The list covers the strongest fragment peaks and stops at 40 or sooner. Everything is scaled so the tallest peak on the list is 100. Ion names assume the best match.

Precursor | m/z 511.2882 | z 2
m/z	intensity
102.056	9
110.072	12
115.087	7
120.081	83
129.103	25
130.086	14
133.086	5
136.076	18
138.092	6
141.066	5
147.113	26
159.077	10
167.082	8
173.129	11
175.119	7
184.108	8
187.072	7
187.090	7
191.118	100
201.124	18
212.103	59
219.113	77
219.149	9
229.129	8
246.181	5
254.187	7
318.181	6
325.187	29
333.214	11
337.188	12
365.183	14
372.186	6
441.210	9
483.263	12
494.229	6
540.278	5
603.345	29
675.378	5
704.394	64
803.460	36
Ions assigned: {"147.113": "y1 +K", "246.181": "y2 +V", "333.214": "y3 +S", "603.345": "y7", "704.394": "y8 +T", "803.460": "y9 +V", "219.113": "b2 +AF", "318.181": "b3 +V", "129.103": "y1-H2O", "130.086": "y1-NH3", "191.118": "a2", "141.066": "int(TG-H2O)", "159.077": "int(TG)", "173.129": "int(VT-CO)", "201.124": "int(VT)", "120.081": "imm F"}
Best match: AFVTGGGVSVK, 0.99
Monoisotopic mass: 1020.5604 Da
Precursor mass error: +1.4 ppm
Share of listed intensity explained: 66%
Bonds covered: 6 of 10
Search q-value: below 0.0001
Protein match: Uncharacterized protein YtfP (ytfP, Q795R8)
Protein's organism: Bacillus subtilis
Residues whose order the peaks leave open: A1-F2, G5-V8

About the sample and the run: The specimen is from Bacillus subtilis subsp. subtilis str. 168. Experimental condition: strain: 168. The digesting enzyme was trypsin. Data were collected on Q Exactive.